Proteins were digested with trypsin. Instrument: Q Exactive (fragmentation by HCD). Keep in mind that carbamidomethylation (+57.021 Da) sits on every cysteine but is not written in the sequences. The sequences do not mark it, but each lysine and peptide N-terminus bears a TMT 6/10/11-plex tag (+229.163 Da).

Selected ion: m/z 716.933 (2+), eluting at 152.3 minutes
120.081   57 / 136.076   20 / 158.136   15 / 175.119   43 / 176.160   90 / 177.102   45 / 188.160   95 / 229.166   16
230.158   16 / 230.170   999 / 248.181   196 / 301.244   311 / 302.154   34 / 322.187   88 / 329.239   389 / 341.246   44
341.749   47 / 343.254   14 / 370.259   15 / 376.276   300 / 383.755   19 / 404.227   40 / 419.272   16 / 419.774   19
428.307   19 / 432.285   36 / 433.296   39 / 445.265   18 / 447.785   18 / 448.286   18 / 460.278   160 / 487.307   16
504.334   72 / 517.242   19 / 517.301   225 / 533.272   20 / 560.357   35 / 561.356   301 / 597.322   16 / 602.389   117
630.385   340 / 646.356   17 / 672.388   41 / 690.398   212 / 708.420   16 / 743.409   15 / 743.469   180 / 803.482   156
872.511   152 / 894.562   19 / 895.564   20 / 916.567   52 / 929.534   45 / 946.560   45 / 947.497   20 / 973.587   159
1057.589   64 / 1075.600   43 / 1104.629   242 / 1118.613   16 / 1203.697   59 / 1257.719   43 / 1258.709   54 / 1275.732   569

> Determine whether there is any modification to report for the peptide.
Negative.

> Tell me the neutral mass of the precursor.
Mass (neutral) 1431.851 Da, computed as (m/z − 1.00728) × 2.

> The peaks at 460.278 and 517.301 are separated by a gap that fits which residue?
A difference of 57.023 is observed; it matches glycine (G), residue mass 57.021.

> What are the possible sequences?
{"VMGLIEGQK": "near certain, 99%"}

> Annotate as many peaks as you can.
230.170 intact tag, 301.244 a1, 302.154 internal MGL, 329.239 b1, 376.276 y1, 432.285 a2, 460.278 b2, 504.334 y2, 517.301 b3, 561.356 y3, 602.389 a4, 630.385 b4, 672.388 y4-H2O, 690.398 y4, 708.420 parent-NH3(2+), 743.469 b5, 803.482 y5, 872.511 b6, 916.567 y6, 929.534 b7, 973.587 y7, 1057.589 b8, 1104.629 y8

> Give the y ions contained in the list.
y1, y2, y3, y4, y5, y6, y7 and y8.

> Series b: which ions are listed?
b1, b2, b3, b4, b5, b6, b7 and b8.